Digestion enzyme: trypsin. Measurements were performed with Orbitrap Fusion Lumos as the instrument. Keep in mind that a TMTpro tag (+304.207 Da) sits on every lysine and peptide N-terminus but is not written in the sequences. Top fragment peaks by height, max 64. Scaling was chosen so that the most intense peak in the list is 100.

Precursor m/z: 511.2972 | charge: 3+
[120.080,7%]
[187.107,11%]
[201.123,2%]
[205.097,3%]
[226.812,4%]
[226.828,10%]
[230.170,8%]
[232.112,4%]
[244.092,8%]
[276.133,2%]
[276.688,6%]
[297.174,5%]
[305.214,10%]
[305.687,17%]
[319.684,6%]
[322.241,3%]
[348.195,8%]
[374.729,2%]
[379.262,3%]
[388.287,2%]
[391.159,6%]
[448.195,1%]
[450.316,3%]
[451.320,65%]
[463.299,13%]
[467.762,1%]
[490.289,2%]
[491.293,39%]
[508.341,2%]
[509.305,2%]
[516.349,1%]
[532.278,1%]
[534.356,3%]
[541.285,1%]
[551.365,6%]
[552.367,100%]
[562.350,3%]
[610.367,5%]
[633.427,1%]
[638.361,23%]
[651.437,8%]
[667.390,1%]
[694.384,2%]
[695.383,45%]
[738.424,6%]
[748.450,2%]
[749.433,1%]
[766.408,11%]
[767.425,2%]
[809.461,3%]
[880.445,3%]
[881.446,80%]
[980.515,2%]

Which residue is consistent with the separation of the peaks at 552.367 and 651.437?
A residue mass of 99.068, that of valine (V), matches the observed gap of 99.070.

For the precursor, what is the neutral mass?
Result 1530.870 Da; calc: (m/z − 1.00728) × 3.

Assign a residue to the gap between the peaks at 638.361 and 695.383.
The gap amounts to 57.022; the matching residue is glycine (G) at residue mass 57.021.

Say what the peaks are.
y1 +K 451.32 | y2 +T 552.37 | y2²⁺ 276.69 | y3 +V 651.44 | b1 +W 491.29 | b2 +F 638.36 | b3 +G 695.38 | b5 +AD 881.45 | b6 +V 980.52 | y2-H2O 534.36 | y3-H2O 633.43 | y4-H2O 748.45 | y4-NH3 749.43 | y4-H2O²⁺ 374.73 | a1 463.30 | a2 610.37 | a3 667.39 | VT internal 201.12 | FG internal 205.10 | GAD internal 244.09 | FGA internal 276.13 | FGAD internal 391.16 | F immonium 120.08 | whole tag 305.21

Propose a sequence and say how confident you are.
WFGADVTK - 0.99

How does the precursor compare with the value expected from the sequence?
The computed m/z is 511.2970; the error is therefore +0.4 ppm.